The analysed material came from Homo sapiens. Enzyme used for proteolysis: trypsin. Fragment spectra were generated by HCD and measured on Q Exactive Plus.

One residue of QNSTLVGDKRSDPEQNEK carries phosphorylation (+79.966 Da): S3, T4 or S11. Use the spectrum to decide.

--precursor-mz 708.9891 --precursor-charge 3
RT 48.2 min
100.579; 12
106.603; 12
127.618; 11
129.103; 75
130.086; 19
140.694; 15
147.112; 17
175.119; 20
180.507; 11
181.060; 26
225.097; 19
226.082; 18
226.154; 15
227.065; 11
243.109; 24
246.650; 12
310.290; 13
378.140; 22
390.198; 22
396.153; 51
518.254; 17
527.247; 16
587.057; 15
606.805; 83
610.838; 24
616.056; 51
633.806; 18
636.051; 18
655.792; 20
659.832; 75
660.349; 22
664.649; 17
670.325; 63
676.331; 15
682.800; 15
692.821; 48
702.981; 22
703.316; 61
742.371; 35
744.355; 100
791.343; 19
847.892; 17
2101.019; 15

Position of the modification: S11. Written out: QNSTLVGDKRS[Phospho]DPEQNEK. What is seen for y10²⁺ at 655.792, y13²⁺ at 791.343 and y14²⁺ at 847.892 fits S11 and does not fit T4. The fragment evidence, y10²⁺ at 655.792, y13²⁺ at 791.343 and y14²⁺ at 847.892, agrees with S11 but not with S3.

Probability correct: 0.99
Explained peaks: 147.112 [y1 +K], 390.198 [y3 +NE], 518.254 [y4 +Q], 744.355 [y6 +PE], 655.792 [y10²⁺], 791.343 [y13²⁺ +VGD], 847.892 [y14²⁺ +L], 243.109 [b2 +QN], 633.806 [b11²⁺], 129.103 [y1-H2O], 130.086 [y1-NH3], 606.805 [y10-H3PO4²⁺], 692.821 [y12-H3PO4²⁺], 742.371 [y13-H3PO4²⁺], 225.097 [b2-H2O], 226.082 [b2-NH3], 527.247 [b5-NH3], 682.800 [b12-NH3²⁺], 676.331 [p-H3PO4³⁺], 702.981 [p-H2O³⁺], 703.316 [p-NH3³⁺]